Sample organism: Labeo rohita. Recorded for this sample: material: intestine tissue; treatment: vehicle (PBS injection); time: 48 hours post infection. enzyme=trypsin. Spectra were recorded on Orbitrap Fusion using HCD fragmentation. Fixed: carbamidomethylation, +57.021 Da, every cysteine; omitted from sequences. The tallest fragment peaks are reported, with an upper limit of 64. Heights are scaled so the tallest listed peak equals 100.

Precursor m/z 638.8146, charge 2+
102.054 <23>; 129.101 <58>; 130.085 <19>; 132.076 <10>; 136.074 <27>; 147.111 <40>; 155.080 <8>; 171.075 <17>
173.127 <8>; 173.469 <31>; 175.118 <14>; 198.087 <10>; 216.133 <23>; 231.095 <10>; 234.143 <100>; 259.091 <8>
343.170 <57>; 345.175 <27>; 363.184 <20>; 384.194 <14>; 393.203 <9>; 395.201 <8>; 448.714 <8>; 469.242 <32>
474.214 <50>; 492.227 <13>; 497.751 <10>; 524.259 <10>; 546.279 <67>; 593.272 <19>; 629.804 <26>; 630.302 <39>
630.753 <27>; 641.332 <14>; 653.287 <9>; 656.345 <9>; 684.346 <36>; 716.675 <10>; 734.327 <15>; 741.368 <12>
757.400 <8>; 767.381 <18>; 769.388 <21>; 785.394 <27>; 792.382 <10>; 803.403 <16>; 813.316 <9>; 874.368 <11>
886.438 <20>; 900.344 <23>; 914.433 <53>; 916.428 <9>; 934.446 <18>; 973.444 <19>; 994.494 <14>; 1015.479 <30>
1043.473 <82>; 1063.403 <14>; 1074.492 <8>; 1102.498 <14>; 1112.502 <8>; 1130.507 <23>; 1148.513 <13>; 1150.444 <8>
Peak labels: 147.111 [y1], 234.143 [y2], 363.184 [y3], 492.227 [y4], 593.272 [y5], 803.403 [y7], 934.446 [y8], 343.170 [b3], 474.214 [b4], 684.346 [b6], 785.394 [b7], 393.203 [b7++], 914.433 [b8], 1043.473 [b9], 1130.507 [b10], 129.101 [y1-H2O], 130.085 [y1-NH3], 216.133 [y2-H2O], 345.175 [y3-H2O], 916.428 [y8-H2O], 1102.498 [y10-H2O], 767.381 [b7-H2O], 384.194 [b7-H2O++], 448.714 [b8-H2O++], 1112.502 [b10-H2O], 656.345 [a6], 757.400 [a7], 886.438 [a8], 1015.479 [a9], 629.804 [precursor-H2O++], 630.302 [precursor-NH3++], 231.095 [internal TE], 259.091 [internal EE], 102.054 [imm(E)]
Possible identities: {"RADMPLTEESK": 0.99}
PTMs: none
Formula: C52H89N15O20S
Calculated mass: 1275.6129 Da
Protein: Protein disulfide-isomerase (H4Q32_005533, A0ABQ8N100)
Protein's organism: Labeo rohita
Measured neutral mass: 1275.615 Da